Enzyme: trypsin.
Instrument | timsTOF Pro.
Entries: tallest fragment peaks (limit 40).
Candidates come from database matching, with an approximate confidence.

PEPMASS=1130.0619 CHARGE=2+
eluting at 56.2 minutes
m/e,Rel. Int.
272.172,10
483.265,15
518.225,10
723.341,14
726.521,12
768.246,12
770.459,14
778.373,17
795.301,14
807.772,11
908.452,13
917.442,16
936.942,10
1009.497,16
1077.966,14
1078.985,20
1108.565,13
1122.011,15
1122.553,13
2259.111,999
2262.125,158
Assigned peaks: 272.172 is y2; 917.442 is y16++; 483.265 is b6; 908.452 is y16-H2O++; 778.373 is b9-H2O; 2259.111 is prec
Peptide call: GPTAVGPESDQVLTPNTWHPR
Estimated probability: 60%
Not ruled out: none of these [40%]